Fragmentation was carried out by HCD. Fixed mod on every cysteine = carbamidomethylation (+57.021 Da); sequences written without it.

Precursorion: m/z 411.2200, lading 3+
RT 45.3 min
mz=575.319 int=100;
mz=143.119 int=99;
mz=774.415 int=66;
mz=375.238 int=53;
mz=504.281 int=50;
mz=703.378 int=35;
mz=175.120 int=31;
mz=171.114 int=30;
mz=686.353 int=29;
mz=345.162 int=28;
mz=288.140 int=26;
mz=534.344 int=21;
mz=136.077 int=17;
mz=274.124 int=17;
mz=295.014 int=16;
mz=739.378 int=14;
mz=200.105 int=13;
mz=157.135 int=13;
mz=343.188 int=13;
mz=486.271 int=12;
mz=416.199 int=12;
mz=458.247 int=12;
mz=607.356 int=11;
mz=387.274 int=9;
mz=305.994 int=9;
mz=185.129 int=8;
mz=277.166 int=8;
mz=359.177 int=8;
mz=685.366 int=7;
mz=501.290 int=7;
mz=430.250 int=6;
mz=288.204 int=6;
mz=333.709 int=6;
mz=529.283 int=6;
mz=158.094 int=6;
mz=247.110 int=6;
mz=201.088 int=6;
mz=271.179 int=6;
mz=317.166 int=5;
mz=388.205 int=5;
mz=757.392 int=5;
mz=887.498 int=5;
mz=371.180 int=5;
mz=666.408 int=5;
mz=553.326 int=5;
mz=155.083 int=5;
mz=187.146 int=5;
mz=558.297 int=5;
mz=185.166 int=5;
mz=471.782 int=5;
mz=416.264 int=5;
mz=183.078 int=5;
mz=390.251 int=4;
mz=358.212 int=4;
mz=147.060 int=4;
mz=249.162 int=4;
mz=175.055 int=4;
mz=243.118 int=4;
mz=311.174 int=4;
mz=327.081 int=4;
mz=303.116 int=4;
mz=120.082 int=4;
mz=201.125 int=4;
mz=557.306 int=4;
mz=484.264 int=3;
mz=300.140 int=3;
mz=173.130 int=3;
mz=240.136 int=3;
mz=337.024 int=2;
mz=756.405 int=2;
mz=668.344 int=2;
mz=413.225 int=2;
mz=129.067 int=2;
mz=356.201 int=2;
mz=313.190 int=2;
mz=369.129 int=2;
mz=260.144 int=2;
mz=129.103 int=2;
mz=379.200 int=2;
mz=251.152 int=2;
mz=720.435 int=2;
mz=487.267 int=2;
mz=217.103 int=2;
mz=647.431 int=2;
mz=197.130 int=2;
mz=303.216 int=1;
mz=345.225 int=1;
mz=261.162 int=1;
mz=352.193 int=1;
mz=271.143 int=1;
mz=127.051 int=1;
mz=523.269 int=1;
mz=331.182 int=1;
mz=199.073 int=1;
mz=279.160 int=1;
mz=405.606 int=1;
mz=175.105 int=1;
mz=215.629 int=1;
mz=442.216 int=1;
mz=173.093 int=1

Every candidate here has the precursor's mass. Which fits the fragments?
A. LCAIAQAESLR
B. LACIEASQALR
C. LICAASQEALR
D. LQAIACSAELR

Option A, LCAIAQAESLR. The b and y ion matches total 13 for A, 7 for B, 7 for C and 4 for D.

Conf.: 90%
Fragment matches: internal AI-28 at 157.135 | y1-17 at 158.094 | internal AE-28 at 173.093 | internal SL-28 at 173.130 | y1 at 175.120 | internal AE-18 at 183.078 | internal AI at 185.129 | internal AQ at 200.105 | internal AE at 201.088 | internal SL at 201.125 | internal AQA at 271.143 | y2-17 at 271.179 | b2 at 274.124 | y5-18^2+ at 279.160 | y2 at 288.204 | internal IAQ at 313.190 | a3 at 317.166 | y6-18^2+ at 343.188 | b3 at 345.162 | y6^2+ at 352.193 | y3-17 at 358.212 | y3 at 375.238 | y7-17^2+ at 379.200 | internal CAIA at 416.199 | a4 at 430.250 | b4 at 458.247 | y4-18 at 486.271 | a5 at 501.290 | y4 at 504.281 | b5 at 529.283 | y5-18 at 557.306 | y5-17 at 558.297 | y5 at 575.319 | y6-18 at 685.366 | y6-17 at 686.353 | y6 at 703.378 | y7-18 at 756.405 | y7-17 at 757.392 | y7 at 774.415 | y8 at 887.498